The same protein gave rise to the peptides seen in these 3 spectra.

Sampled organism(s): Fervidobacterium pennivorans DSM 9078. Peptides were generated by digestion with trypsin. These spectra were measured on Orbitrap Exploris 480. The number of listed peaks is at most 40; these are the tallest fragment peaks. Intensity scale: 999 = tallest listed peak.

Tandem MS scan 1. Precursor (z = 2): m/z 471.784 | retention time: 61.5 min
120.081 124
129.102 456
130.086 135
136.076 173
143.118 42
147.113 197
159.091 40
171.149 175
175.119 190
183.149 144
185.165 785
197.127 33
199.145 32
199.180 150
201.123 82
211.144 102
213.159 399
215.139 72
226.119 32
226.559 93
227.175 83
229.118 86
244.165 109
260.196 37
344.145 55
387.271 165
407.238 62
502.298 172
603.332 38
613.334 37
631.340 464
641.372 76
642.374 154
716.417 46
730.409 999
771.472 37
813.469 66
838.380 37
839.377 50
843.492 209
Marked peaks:
175.119 → y1 +R
387.271 → y3 +VL
502.298 → y4 +D
631.340 → y5 +E
730.409 → y6 +V
843.492 → y7 +L
213.159 → b2 +VL
613.334 → y5-H2O
185.165 → a2
201.123 → VE-CO internal
229.118 → VE internal
344.145 → VED internal
Top candidate: VLVEDVLR (confidence 99%)

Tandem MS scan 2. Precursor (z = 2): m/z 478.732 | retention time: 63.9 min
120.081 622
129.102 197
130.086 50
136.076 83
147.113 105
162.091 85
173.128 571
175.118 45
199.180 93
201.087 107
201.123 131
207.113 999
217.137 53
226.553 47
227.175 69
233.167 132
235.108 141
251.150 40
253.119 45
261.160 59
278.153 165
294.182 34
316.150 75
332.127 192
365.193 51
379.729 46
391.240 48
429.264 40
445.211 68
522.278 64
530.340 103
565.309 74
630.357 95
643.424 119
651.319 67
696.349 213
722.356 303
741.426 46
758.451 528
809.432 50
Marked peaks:
147.113 → y1 +K
278.153 → y2 +M
391.240 → y3 +I
522.278 → y4 +M
651.319 → y5 +E
722.356 → y6 +A
235.108 → b2 +SF
129.102 → y1-H2O
130.086 → y1-NH3
207.113 → a2
201.087 → AE internal
332.127 → AEM internal
445.211 → AEMI internal
120.081 → immonium F
Top candidate: SFAEMIMK (confidence 99%)

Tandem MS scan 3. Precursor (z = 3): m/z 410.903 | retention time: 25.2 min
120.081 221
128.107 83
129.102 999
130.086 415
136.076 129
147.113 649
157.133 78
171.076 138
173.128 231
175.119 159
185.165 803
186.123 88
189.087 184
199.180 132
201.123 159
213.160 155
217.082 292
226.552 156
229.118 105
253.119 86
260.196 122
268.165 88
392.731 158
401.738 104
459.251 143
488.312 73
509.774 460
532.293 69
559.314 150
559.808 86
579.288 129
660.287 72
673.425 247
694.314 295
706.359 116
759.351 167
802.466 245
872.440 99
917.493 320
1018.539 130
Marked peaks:
147.113 → y1 +K
260.196 → y2 +I
488.312 → y4 +EV
673.425 → y6 +GK
802.466 → y7 +E
401.738 → y7²⁺
917.493 → y8 +D
459.251 → y8²⁺
1018.539 → y9 +T
509.774 → y9²⁺
559.314 → y10²⁺ +V
213.160 → b2 +IV
872.440 → b8
129.102 → y1-H2O
130.086 → y1-NH3
392.731 → y7-H2O²⁺
185.165 → a2
173.128 → VT-CO internal
186.123 → GK internal
189.087 → TD-CO internal
201.123 → VT internal
217.082 → TD internal
229.118 → EV internal
Top candidate: IVTDEGKEVIK (confidence 99%)

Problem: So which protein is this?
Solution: histidine kinase (Ferpe_1958, H9UER3).

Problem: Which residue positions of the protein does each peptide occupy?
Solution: SFAEMIMK (233-240), VLVEDVLR (452-459), IVTDEGKEVIK (520-530).

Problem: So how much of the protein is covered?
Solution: Coverage = 27/614 residues = 4%.